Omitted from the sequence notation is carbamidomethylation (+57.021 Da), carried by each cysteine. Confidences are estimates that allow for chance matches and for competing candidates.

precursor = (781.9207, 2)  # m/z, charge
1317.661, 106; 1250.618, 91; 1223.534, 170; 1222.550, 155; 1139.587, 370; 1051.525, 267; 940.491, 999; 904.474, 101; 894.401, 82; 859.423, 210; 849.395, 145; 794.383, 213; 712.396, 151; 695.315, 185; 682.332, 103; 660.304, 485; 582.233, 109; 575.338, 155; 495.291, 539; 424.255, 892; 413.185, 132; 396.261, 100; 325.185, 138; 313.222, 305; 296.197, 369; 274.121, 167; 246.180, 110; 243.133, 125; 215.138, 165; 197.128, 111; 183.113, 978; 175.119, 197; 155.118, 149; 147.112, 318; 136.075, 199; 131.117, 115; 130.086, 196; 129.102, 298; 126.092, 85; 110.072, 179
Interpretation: [Delta:H(2)C(2)]-VGLQAQPMHSELVK - highly likely, 90%
Explained intensity: 70% | Cleavages seen: 10 of 13 | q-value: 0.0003 | Protein: Ankyrin-2 (Ank2, Q8C8R3) | Protein positions: 1161-1174 | Species: Mus musculus | Measured neutral mass: 1561.827 Da | Order not fixed by the main ion series: P7-M8, S10-L12
Peak labels: [(940.49, "y8"), (183.11, "b2"), (424.26, "b4"), (495.29, "b5"), (1139.59, "y10"), (296.20, "b3"), (147.11, "y1"), (129.10, "y1-H2O"), (1051.53, "y9-NH3"), (130.09, "y1-NH3"), (695.32, "internal PMHSEL"), (110.07, "imm. H"), (215.14, "internal EL-CO"), (575.34, "y5"), (712.40, "y6"), (155.12, "a2"), (243.13, "internal EL"), (246.18, "y2"), (582.23, "internal PMHSE"), (1317.66, "b12"), (396.26, "a4"), (1250.62, "y11-NH3"), (126.09, "b1")]

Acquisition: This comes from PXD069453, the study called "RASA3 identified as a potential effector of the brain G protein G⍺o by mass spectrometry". Origin (species): Mus musculus. Enzyme used for proteolysis: trypsin. These are HCD spectra acquired on Q Exactive Plus.